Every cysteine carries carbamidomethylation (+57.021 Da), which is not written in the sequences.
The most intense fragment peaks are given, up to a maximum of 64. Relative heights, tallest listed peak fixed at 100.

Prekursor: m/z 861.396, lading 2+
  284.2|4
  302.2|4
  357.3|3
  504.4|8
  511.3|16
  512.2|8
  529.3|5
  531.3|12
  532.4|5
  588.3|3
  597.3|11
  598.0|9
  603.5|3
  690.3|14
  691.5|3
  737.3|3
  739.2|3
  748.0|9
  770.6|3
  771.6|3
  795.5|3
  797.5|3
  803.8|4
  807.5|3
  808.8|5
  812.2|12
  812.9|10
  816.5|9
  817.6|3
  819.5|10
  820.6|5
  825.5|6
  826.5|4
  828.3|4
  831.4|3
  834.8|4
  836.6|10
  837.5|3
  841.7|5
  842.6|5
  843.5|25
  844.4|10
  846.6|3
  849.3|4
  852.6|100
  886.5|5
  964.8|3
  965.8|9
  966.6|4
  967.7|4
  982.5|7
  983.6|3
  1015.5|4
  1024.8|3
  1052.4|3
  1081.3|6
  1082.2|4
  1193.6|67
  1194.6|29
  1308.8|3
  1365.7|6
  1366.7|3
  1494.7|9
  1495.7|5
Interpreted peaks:
504.4  y4+
511.3  b5-H2O+
529.3  b5+
597.3  y10++
603.5  y5+
690.3  y6+
691.5  y6+ 13C
748.0  y13++
797.5  y14++
819.5  y7+
820.6  y7+ 13C
852.6  parent-H2O++
886.5  b8-NH3+
982.5  y8+
983.6  y8+ 13C
1015.5  b9-NH3+
1193.6  y10+
1194.6  y10+ 13C
1308.8  y11+
1365.7  y12+
1366.7  y12+ 13C
1494.7  y13+
1495.7  y13+ 13C
Proposed peptide: QVEGDPNYESVEEVK
Estimated confidence: very strong, 99%
Modifications: none; Molecular formula: C73H112N18O30; Theoretical neutral mass: 1720.7792 Da; Cleavages seen: 10 of 14; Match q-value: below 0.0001; Precursor neutral mass: 1720.777 Da; Residues whose order the peaks leave open: P6-N7, E12-K15

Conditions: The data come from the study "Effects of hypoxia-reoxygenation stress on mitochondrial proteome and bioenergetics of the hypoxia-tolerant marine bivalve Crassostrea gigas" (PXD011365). The sample was taken from Magallana gigas. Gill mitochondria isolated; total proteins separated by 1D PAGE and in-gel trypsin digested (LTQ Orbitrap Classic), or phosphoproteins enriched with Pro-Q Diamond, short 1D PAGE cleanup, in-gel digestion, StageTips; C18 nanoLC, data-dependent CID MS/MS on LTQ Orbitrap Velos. Recorded for this sample: material: gill mitochondria; extract: phosphoprotein-enriched mitochondrial proteins. Digestion of the proteins employed trypsin. Fragment masses are of low resolution, good to about 0.5 m/z.